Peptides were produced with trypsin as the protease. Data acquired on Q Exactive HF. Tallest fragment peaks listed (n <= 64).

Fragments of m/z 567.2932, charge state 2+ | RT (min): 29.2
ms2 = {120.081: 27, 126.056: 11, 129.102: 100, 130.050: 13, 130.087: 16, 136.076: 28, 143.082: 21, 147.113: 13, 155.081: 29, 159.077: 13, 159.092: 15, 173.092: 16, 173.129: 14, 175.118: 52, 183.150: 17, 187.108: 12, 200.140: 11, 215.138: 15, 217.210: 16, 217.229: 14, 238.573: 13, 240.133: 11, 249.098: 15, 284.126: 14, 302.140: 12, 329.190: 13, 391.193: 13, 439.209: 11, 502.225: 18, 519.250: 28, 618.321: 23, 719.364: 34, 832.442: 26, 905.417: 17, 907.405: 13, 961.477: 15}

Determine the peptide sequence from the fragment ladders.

A neutral mass of 1132.572 Da follows from the precursor at m/z 567.2932 with charge 2+.

Beginning at water plus a proton (19.018), read the y ions from the C-terminus:
y1 175.118: +156.100 = R
y3 391.193: +216.075 = possibly C + L/I, or D + T, or E + S (order not shown)
y4 519.250: +128.057 = Q
y5 618.321: +99.071 = V
y6 719.364: +101.043 = T
y7 832.442: +113.078 = L/I
y8 961.477: +129.035 = E
What is left from the last y ion to MH+: 172.10 = possibly A + T (order not shown)

b fragments, read from the N-terminus, starting with one proton (1.007):
b2 173.092: +172.085 = possibly A + T (order not shown)
b3 302.140: +129.048 = E

Reading, N- to C-terminus: {172.085}ELTVQ{216.075}R (unresolved stretches are given as masses). Each L may be isoleucine.

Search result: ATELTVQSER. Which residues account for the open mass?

- AT: calculated 172.085, observed 172.085
- SE: calculated 216.075, observed 216.075
The whole peptide comes to 1132.572 Da, against 1132.572 measured.

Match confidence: 99%
Peak annotations:
  155.081 b2-H2O
  173.092 b2
  175.118 y1
  284.126 b3-H2O
  302.140 b3
  391.193 y3
  502.225 y4-NH3
  519.250 y4
  618.321 y5
  719.364 y6
  832.442 y7
  961.477 y8